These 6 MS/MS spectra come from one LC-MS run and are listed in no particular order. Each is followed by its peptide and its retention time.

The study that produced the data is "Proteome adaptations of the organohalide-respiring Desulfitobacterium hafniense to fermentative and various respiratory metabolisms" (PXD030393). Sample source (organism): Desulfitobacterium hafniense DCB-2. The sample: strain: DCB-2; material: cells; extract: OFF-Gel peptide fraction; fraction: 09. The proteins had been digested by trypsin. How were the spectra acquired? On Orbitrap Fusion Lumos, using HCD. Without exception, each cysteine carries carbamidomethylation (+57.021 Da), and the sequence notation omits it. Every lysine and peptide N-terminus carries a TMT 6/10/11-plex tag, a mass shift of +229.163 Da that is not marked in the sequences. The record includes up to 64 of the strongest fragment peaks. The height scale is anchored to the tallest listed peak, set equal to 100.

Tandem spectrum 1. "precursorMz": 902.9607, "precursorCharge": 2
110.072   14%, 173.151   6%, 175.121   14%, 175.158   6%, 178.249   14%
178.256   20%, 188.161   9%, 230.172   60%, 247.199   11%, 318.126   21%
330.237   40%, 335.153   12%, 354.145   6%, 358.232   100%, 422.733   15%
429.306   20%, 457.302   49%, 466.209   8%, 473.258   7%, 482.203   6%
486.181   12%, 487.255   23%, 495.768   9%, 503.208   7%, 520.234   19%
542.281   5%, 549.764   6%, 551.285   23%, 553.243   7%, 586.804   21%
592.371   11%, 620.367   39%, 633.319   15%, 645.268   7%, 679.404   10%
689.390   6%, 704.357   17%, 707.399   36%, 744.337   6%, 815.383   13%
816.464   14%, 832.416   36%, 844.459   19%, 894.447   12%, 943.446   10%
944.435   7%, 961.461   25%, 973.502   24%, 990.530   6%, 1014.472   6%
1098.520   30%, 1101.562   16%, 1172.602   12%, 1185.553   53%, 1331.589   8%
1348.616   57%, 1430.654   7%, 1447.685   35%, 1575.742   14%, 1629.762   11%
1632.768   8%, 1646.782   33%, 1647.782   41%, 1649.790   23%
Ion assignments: 110.072 imm. H | 175.121 y1 | 230.172 intact tag | 318.126 y2-NH3 | 330.237 a1 | 335.153 y2 | 354.145 int. SHE | 358.232 b1 | 429.306 a2 | 457.302 b2 | 466.209 int. HEQA | 482.203 int. SHEQ | 487.255 b6²⁺ | 503.208 y4-NH3 | 520.234 y4 | 542.281 b7-H2O²⁺ | 549.764 y9²⁺ | 551.285 b7²⁺ | 586.804 b8²⁺ | 592.371 a3 | 620.367 b3 | 633.319 y5 | 679.404 a4 | 689.390 b4-H2O | 704.357 y6 | 707.399 b4 | 815.383 y7-NH3 | 816.464 a5 | 832.416 y7 | 844.459 b5 | 894.447 precursor-NH3²⁺ | 943.446 y8-H2O | 944.435 y8-NH3 | 961.461 y8 | 973.502 b6 | 1098.520 y9 | 1101.562 b7 | 1172.602 b8 | 1185.553 y10 | 1331.589 y11-NH3 | 1348.616 y11 | 1430.654 y12-NH3 | 1447.685 y12
Matches:
1) QVYSHEQALGQCR (0.99)
Eluted at 53.7 min

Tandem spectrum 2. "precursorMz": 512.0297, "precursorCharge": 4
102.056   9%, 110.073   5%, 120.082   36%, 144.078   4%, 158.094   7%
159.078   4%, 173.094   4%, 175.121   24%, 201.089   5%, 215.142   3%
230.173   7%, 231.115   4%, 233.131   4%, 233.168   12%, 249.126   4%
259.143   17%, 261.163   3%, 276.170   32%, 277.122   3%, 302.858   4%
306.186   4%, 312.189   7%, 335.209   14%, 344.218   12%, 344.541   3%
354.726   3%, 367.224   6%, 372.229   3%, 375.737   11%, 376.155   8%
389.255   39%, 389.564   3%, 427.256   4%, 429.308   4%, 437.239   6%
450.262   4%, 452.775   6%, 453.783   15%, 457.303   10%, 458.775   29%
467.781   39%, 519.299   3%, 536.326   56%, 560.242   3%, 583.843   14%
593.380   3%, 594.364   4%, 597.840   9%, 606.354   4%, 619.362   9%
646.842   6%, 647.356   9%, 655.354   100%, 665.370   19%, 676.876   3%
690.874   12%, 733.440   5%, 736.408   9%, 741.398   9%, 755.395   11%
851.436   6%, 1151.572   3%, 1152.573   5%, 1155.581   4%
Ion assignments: 102.056 imm. E | 110.073 imm. H | 120.082 imm. F | 158.094 y1-NH3 | 173.094 int. AE-CO | 175.121 y1 | 201.089 int. AE | 215.142 int. IT | 230.173 intact tag | 233.168 int. FI-CO | 249.126 int. EF-CO | 259.143 y2-NH3 | 261.163 int. FI | 276.170 y2 | 277.122 int. EF | 312.189 b6³⁺ | 344.218 b1 | 344.541 b7³⁺ | 367.224 b4-NH3²⁺ | 372.229 y3-NH3 | 375.737 b4²⁺ | 376.155 int. PYD | 389.255 y3 | 429.308 a2 | 437.239 b9³⁺ | 457.303 b2 | 458.775 b6-H2O²⁺ | 467.781 b6²⁺ | 519.299 y4-NH3 | 536.326 y4 | 560.242 int. PSPYD | 594.364 b3 | 597.840 b8²⁺ | 646.842 b9-NH3²⁺ | 647.356 y5-H2O | 655.354 b9²⁺ | 665.370 y5 | 690.874 b10²⁺ | 733.440 b4-NH3 | 736.408 y6 | 755.395 b11²⁺ | 851.436 y7
Matches:
1) NIHRPSPYDAEFITR (0.99)
Eluted at 70.0 min

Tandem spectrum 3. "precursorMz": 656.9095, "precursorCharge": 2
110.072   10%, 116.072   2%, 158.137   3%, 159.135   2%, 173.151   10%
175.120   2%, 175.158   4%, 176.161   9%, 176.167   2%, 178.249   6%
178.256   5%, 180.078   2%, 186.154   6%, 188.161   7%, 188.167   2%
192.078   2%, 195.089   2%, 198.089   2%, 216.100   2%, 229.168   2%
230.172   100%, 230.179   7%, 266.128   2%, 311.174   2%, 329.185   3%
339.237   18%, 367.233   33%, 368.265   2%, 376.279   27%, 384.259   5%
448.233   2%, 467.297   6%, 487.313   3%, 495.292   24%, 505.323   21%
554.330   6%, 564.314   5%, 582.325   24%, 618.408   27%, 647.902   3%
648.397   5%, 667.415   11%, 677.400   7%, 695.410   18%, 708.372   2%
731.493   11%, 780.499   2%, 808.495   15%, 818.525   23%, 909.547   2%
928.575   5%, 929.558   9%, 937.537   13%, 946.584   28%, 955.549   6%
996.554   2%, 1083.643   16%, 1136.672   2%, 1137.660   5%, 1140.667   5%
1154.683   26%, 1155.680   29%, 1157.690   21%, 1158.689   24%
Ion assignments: 110.072 imm. H | 198.089 int. QS-H2O | 216.100 int. QS | 230.172 intact tag | 311.174 int. QSI-H2O | 329.185 int. QSI | 339.237 a1 | 367.233 b1 | 376.279 y1 | 467.297 a2 | 487.313 y2-H2O | 495.292 b2 | 505.323 y2 | 554.330 a3 | 564.314 b3-H2O | 582.325 b3 | 618.408 y3 | 647.902 precursor-H2O²⁺ | 648.397 precursor-NH3²⁺ | 667.415 a4 | 677.400 b4-H2O | 695.410 b4 | 731.493 y4 | 780.499 a5 | 808.495 b5 | 818.525 y5 | 909.547 a6 | 928.575 y6-H2O | 929.558 y6-NH3 | 937.537 b6 | 946.584 y6
Matches:
1) HQSILEK (0.99)
Eluted at 60.9 min

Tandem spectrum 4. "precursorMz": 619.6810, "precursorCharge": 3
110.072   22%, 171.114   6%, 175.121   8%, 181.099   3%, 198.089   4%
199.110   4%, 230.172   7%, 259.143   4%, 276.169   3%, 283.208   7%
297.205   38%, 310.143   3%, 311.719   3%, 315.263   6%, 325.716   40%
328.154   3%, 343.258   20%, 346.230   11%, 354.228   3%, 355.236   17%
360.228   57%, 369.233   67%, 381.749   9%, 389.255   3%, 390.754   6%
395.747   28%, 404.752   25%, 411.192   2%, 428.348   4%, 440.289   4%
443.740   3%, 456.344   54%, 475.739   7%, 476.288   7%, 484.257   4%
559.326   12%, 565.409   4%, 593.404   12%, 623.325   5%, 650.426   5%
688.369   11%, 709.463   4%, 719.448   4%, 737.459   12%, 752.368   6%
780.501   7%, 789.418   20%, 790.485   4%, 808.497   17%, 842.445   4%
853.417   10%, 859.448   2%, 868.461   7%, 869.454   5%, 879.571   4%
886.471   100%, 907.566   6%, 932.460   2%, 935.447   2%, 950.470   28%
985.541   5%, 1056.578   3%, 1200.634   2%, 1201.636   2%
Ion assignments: 110.072 imm. H | 171.114 int. AV | 175.121 y1 | 181.099 int. PT-H2O | 199.110 int. PT | 230.172 intact tag | 259.143 y2-NH3 | 276.169 y2 | 297.205 b3²⁺ | 310.143 int. PTE-H2O | 315.263 a1 | 325.716 b4²⁺ | 328.154 int. PTE | 343.258 b1 | 360.228 b5-H2O²⁺ | 369.233 b5²⁺ | 389.255 y3 | 395.747 b6-H2O²⁺ | 404.752 b6²⁺ | 428.348 a2 | 443.740 y8-CH4SO²⁺ | 456.344 b2 | 475.739 y8²⁺ | 476.288 y4 | 559.326 y5-CH4SO | 565.409 a3 | 593.404 b3 | 623.325 y5 | 650.426 b4 | 688.369 y6-CH4SO | 709.463 a5 | 719.448 b5-H2O | 737.459 b5 | 752.368 y6 | 780.501 a6 | 789.418 y7-CH4SO | 790.485 b6-H2O | 808.497 b6 | 853.417 y7 | 879.571 a7 | 886.471 y8-CH4SO | 907.566 b7 | 932.460 y8-H2O | 950.470 y8 | 985.541 y9-CH4SO | 1056.578 y10-CH4SO | 1200.634 y12-CH4SO | 1201.636 y12-CH4SO+i
Matches:
1) IIHGSAVPTEM(ox)SLTR (0.99)
Eluted at 72.2 min

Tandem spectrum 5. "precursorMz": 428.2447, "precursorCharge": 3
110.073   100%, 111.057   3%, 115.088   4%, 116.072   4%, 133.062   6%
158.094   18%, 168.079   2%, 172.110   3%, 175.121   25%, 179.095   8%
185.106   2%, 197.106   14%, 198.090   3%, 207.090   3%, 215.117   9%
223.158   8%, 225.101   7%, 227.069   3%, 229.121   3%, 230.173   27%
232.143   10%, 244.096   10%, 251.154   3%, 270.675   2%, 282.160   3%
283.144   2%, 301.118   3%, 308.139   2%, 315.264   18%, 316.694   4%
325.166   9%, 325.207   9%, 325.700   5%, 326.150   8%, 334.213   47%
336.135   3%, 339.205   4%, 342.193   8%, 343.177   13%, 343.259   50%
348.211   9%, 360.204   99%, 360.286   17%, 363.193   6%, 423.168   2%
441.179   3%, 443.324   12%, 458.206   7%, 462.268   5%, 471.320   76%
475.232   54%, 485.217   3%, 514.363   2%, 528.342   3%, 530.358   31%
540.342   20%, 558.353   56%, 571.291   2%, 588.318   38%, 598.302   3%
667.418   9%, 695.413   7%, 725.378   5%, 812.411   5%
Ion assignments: 110.073 imm. H | 158.094 y1-NH3 | 175.121 y1 | 197.106 int. SH-CO | 207.090 int. SH-H2O | 215.117 y2-NH3 | 223.158 int. HI-CO | 225.101 int. SH | 229.121 int. ID | 230.173 intact tag | 232.143 y2 | 244.096 int. DQ | 251.154 int. HI | 301.118 int. DQG | 315.264 a1 | 339.205 b4-H2O²⁺ | 342.193 y3-H2O | 343.177 y3-NH3 | 343.259 b1 | 348.211 b4²⁺ | 360.204 y3 | 363.193 y6²⁺ | 443.324 a2 | 458.206 y4-NH3 | 462.268 b6²⁺ | 471.320 b2 | 475.232 y4 | 530.358 a3 | 540.342 b3-H2O | 558.353 b3 | 571.291 y5-NH3 | 588.318 y5 | 667.418 a4 | 695.413 b4 | 725.378 y6 | 812.411 y7
Matches:
1) LQSHIDQGR (0.99)
Eluted at 50.6 min

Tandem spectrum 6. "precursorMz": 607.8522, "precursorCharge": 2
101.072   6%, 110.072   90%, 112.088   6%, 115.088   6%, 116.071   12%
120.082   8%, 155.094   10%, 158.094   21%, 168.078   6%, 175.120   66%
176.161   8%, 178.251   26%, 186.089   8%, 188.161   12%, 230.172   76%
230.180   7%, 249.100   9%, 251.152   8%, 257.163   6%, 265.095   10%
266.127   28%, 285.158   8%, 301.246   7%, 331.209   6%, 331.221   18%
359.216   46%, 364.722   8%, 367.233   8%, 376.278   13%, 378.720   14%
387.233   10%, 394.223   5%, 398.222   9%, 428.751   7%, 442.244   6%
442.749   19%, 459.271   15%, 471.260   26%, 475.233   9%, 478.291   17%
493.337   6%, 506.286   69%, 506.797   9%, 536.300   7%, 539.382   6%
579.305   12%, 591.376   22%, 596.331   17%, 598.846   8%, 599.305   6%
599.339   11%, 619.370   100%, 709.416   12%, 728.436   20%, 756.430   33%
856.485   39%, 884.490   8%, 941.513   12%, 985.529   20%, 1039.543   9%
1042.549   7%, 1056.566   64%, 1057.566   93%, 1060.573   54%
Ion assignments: 101.072 imm. Q | 110.072 imm. H | 112.088 imm. R-NH3 | 120.082 imm. F | 158.094 y1-NH3 | 175.120 y1 | 186.089 int. QG | 230.172 intact tag | 251.152 int. LH | 257.163 y2-NH3 | 266.127 int. HQ | 285.158 int. QGV | 331.209 y3 | 331.221 a1 | 359.216 b1 | 378.720 b4²⁺ | 398.222 int. FLH | 428.751 y7²⁺ | 442.244 y4-NH3 | 442.749 b5²⁺ | 459.271 y4 | 471.260 b6²⁺ | 478.291 a2 | 506.286 b2 | 579.305 y5-NH3 | 591.376 a3 | 596.331 y5 | 598.846 precursor-H2O²⁺ | 599.339 precursor-NH3²⁺ | 619.370 b3 | 709.416 y6 | 728.436 a4 | 756.430 b4 | 856.485 y7 | 884.490 b5 | 941.513 b6
Matches:
1) EFLHQGVR (0.99)
Eluted at 60.8 min